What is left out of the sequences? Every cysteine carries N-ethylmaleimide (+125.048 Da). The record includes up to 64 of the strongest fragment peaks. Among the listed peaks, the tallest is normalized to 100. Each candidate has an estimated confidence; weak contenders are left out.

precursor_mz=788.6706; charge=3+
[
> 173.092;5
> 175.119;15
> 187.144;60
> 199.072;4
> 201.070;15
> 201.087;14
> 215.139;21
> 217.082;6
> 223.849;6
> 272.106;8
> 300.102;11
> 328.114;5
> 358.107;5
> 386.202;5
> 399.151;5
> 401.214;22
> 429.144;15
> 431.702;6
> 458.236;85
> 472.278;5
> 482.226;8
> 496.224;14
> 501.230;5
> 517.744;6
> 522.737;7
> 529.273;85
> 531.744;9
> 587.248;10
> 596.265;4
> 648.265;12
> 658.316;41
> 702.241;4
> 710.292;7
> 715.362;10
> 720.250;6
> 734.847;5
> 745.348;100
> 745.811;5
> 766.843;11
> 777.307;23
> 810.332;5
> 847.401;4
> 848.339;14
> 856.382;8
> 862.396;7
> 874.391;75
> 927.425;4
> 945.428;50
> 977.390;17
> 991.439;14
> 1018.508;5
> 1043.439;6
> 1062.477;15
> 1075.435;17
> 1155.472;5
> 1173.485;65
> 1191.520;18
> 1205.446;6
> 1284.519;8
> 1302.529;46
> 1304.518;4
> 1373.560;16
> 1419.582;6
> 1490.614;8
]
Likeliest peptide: TIKEGADM[Oxidation]EAECAESEAGPER, near certain
Modifications: oxidation on M8 | Chemical formula: C94H150N26O41S2 | Theoretical neutral mass: 2362.9893 Da | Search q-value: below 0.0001 | Organism: Drosophila melanogaster | Neutral mass: 2362.990 Da
Fragment assignments: 173.092 (int. EA-28) | 175.119 (y1) | 187.144 (a2) | 199.072 (int. ES-18) | 201.087 (int. EA) | 215.139 (b2) | 217.082 (int. ES) | 272.106 (int. CA-28) | 300.102 (int. CA) | 358.107 (int. EC) | 386.202 (int. KEGA) | 401.214 (y3) | 429.144 (int. AEC) | 431.702 (b8^2) | 458.236 (y4) | 472.278 (b4) | 496.224 (b9^2) | 522.737 (b10-18^2) | 529.273 (y5) | 531.744 (b10^2) | 587.248 (y10^2) | 596.265 (b11^2) | 658.316 (y6) | 710.292 (b12^2) | 715.362 (b7) | 745.348 (y7) | 745.811 (b13^2) | 810.332 (b14^2) | 856.382 (y8-18) | 862.396 (b8) | 874.391 (y8) | 927.425 (y9-18) | 945.428 (y9) | 991.439 (b9) | 1043.439 (y19-64^2) | 1062.477 (b10) | 1075.435 (y19^2) | 1155.472 (y10-18) | 1173.485 (y10) | 1191.520 (b11) | 1284.519 (y11-18) | 1302.529 (y11) | 1373.560 (y12) | 1419.582 (b12) | 1490.614 (b13)

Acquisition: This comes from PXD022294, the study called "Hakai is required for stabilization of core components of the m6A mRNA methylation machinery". Source species: Drosophila melanogaster. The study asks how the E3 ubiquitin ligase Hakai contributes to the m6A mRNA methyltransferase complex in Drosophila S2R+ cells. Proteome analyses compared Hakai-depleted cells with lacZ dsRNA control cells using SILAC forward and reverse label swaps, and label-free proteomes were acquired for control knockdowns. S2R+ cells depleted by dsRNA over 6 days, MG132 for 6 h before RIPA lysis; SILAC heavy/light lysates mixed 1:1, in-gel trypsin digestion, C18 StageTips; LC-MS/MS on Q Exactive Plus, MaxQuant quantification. Recorded for this sample: strain: S2R+; material: cells; genotype: control knockdown (lacZ dsRNA). Cleaved with trypsin. Instrument: Q Exactive Plus, HCD.